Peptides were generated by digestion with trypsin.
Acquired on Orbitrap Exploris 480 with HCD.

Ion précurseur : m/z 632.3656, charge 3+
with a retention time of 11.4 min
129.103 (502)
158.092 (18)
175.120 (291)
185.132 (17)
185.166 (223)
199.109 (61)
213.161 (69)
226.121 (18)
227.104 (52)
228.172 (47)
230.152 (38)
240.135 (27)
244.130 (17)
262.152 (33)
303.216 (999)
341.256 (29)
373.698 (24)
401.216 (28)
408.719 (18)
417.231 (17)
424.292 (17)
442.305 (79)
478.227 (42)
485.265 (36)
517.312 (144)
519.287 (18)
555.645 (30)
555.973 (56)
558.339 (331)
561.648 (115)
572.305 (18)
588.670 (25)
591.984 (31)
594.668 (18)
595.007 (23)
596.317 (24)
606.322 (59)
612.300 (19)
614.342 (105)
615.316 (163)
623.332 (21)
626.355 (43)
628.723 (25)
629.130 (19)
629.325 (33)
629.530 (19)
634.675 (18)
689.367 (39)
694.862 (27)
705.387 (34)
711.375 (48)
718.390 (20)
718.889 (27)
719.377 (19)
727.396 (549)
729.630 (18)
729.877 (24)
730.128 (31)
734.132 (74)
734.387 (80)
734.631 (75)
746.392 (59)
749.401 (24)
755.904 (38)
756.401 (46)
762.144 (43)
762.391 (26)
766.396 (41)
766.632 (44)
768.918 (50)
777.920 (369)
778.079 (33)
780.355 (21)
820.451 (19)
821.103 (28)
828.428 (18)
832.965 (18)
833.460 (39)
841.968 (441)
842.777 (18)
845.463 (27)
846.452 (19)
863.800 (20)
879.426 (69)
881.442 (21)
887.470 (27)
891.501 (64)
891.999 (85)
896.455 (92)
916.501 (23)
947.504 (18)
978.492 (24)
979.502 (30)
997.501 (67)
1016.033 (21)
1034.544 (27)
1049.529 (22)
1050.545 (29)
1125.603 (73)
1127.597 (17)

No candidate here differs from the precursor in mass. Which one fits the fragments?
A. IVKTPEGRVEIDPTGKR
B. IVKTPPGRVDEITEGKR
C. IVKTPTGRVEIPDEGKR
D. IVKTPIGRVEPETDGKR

Candidate A: IVKTPEGRVEIDPTGKR. Series b and y, matched ions: 11 for A, 9 for B, 9 for C and 9 for D.

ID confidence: secure, 99%
Peaks accounted for: 158.092 -> y1-NH3; 175.120 -> y1; 185.166 -> a2; 199.109 -> internal TP; 213.161 -> b2; 227.104 -> internal PE; 228.172 -> internal VK; 230.152 -> internal KT; 303.216 -> y2; 341.256 -> b3; 424.292 -> b4-H2O; 442.305 -> b4; 558.339 -> y5; 561.648 -> y15³⁺; 594.668 -> y16³⁺; 595.007 -> y16³⁺ M+1; 614.342 -> y11²⁺; 718.390 -> y13-H2O²⁺; 718.889 -> y13-NH3²⁺; 727.396 -> y13²⁺; 768.918 -> y14-H2O²⁺; 777.920 -> y14²⁺; 832.965 -> y15-H2O²⁺; 833.460 -> y15-NH3²⁺; 841.968 -> y15²⁺; 891.501 -> y16²⁺; 891.999 -> y16²⁺ M+1